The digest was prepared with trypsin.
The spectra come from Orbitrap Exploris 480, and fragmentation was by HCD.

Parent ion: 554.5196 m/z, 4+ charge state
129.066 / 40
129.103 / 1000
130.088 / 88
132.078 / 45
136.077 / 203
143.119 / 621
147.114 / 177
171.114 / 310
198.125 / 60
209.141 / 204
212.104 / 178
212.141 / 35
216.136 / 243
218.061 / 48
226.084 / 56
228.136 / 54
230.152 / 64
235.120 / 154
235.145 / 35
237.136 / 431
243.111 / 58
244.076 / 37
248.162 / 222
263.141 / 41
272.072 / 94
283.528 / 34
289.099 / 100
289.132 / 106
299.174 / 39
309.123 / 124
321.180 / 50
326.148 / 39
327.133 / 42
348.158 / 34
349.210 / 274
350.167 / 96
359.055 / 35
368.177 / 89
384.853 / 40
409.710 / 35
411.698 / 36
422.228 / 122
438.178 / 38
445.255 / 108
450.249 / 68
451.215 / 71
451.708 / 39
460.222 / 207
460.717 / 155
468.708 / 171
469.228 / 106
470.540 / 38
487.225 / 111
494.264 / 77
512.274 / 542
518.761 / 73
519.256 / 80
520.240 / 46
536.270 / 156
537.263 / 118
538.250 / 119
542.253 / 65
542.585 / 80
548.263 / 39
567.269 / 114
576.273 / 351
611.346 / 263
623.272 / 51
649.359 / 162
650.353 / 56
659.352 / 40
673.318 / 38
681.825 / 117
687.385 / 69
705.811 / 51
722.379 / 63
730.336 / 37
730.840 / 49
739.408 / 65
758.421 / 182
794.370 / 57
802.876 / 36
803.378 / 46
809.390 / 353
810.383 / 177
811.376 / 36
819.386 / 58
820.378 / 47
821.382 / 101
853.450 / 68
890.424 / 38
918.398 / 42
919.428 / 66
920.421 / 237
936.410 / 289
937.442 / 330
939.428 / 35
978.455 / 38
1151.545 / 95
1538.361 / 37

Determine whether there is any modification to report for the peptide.
No reportable modification.

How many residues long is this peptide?
Residue count: 19.

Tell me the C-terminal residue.
K = lysine.

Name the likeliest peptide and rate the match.
SKPHLKDDDDPNNQVYTTK (very high)

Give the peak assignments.
129.103 y1-H2O | 130.088 y1-NH3 | 136.077 Imm-Y | 147.114 y1 | 198.125 b2-H2O | 216.136 b2 | 230.152 y2-H2O | 248.162 y2 | 326.148 internal-PNN | 327.133 internal-DPN | 349.210 y3 | 450.249 b4 | 494.264 y4-H2O | 512.274 y4 | 518.761 b9²⁺ | 567.269 b10-H2O²⁺ | 576.273 b10²⁺ | 611.346 y5 | 673.318 b12-NH3²⁺ | 681.825 b12²⁺ | 722.379 y6-NH3 | 730.336 b13-NH3²⁺ | 730.840 b13-NH3²⁺ 13C | 739.408 y6 | 794.370 b14-NH3²⁺ | 802.876 b14²⁺ | 803.378 b14²⁺ 13C | 853.450 y7 | 1151.545 b10

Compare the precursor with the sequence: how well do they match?
The calculated value is m/z 554.5211, and the resulting error is -2.7 ppm.